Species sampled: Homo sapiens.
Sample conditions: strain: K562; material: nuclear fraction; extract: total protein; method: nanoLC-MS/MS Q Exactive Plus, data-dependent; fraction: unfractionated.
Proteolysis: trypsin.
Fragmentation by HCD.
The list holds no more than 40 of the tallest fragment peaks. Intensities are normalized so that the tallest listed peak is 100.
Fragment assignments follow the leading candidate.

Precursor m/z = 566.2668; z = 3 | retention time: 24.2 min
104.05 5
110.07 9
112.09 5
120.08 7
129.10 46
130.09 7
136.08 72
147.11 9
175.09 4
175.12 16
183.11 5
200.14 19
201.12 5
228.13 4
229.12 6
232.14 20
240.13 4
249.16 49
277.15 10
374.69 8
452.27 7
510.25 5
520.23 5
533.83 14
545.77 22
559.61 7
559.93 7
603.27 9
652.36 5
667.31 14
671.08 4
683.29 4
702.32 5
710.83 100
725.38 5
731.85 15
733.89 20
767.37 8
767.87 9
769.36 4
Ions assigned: y1 175.12, y2 232.14, y7++ 374.69, y10++ 510.25, y11++ 545.77, y12++ 603.27, y14++ 667.31, y15++ 710.83, y16++ 767.37, b2 277.15, a2 249.16, internal LS-H2O 183.11, internal LS 201.12, internal AGV 228.13, imm(R-NH3) 112.09, imm(Y) 136.08, y16++ isotope 767.87
Proposed sequence: YLSGADAGVDRGSESGR
Probability correct: 0.99
Modifications: none; Calculated mass: 1695.7812 Da; Mass error: -1.6 ppm; Explained intensity: 62%; Bonds covered: 9 of 16; Protein: BUD13 homolog (BUD13, Q9BRD0); Order not shown by the fragments: G4-A5, G8-D10, R11-S15